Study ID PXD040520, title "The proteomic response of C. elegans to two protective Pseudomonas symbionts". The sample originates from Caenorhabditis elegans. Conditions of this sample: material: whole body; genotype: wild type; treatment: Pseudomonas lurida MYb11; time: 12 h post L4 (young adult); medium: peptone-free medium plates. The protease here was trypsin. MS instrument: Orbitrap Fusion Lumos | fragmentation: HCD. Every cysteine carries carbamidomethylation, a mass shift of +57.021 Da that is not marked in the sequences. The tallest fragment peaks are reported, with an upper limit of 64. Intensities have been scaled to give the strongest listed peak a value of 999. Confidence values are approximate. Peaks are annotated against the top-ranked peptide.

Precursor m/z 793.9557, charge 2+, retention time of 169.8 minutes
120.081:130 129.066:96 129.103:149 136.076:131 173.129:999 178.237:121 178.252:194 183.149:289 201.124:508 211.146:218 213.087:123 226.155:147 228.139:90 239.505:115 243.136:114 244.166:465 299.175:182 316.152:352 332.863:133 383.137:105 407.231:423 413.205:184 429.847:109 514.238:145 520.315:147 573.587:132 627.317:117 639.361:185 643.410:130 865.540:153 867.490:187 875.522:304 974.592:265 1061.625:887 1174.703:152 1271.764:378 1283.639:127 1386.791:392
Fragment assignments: 129.103 = y1-H2O; 136.076 = immonium Y; 173.129 = a2; 183.149 = int(PI-CO); 201.124 = b2; 211.146 = int(PI); 213.087 = int(DP); 226.155 = y2-H2O; 243.136 = int(LE); 244.166 = y2; 316.152 = b3; 407.231 = y3; 413.205 = b4; 520.315 = y4; 875.522 = y7; 974.592 = y8; 1061.625 = y9; 1174.703 = y10; 1271.764 = y11; 1386.791 = y12
Candidates, best first: {"TVDPISVLELLYPK": "near certain"}
Formula: C75H123N15O22 | Intensity explained: 73% | Bonds covered: 9 of 13 | Measured neutral mass: 1585.897 Da